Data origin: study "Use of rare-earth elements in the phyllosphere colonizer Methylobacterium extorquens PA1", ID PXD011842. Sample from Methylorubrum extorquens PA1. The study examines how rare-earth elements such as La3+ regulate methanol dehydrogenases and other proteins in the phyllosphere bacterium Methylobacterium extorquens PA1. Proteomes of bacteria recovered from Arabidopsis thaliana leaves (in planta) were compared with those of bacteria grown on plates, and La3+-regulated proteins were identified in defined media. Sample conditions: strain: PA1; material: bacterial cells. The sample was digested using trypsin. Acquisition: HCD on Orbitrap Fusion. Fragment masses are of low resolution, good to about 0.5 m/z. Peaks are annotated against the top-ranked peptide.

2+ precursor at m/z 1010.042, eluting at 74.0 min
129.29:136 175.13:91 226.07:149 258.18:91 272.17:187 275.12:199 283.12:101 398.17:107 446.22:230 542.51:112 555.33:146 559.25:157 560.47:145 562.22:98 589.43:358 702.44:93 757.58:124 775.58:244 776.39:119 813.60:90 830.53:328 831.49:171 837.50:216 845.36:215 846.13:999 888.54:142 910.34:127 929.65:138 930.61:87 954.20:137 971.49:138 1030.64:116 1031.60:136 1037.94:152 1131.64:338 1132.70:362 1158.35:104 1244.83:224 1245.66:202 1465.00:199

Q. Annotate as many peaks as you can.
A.
275.12 y2
589.43 y5
702.44 y6
830.53 y7
929.65 y8
1030.64 y9
1131.64 y10
1244.83 y11
1465.00 y13
555.33 b5
775.58 b7
888.54 b8
258.18 y2-NH3
813.60 y7-NH3
757.58 b7-H2O
971.49 b9-H2O
776.39 b7 M+1
831.49 y7 M+1
930.61 y8 M+1
1245.66 y11 M+1

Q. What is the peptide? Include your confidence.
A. ITDPQGYLTTVQLSNLQK
Confidence in the match: high, 99%

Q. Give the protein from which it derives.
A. Outer-membrane lipoprotein carrier protein LolA (KEC54_22675, A0AAX3WCF8), residues 268 to 285; number of other genes with the same peptide: 1.